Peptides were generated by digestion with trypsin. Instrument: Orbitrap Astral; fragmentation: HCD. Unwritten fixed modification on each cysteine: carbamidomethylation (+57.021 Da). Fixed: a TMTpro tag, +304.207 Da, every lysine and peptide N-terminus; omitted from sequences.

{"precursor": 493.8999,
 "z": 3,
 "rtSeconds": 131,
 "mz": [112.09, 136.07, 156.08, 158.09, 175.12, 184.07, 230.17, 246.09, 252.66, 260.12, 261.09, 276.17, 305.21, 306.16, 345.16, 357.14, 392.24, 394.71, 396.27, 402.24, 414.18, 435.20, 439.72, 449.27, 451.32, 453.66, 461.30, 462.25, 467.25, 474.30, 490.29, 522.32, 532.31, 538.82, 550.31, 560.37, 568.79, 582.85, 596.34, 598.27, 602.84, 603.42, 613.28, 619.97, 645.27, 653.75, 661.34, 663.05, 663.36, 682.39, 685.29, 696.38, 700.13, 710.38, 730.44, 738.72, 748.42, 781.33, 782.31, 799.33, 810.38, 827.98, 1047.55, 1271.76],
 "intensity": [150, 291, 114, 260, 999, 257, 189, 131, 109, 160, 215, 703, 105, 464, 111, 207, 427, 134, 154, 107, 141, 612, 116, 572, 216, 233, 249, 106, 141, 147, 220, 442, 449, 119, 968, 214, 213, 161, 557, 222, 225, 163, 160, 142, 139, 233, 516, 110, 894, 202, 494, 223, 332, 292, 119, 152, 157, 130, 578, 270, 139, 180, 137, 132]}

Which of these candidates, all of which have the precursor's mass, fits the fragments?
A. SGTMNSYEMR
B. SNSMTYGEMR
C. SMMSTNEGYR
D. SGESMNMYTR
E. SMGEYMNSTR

The answer is A. The counts of b and y ions that match are 8 for A, 4 for B, 2 for C, 4 for D and 3 for E.

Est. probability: 0.99
Assigned peaks: 175.12 is y1, 550.31 is b3, 435.20 is y3, 782.31 is y6-NH3, 449.27 is b2, 685.29 is y5, 306.16 is y2, 522.32 is a3, 392.24 is b1, 136.07 is immonium Y, 799.33 is y6, 158.09 is y1-NH3, 261.09 is internal EM, 112.09 is immonium R-NH3, 246.09 is internal MN, 781.33 is y6-H2O, 305.21 is cleaved tag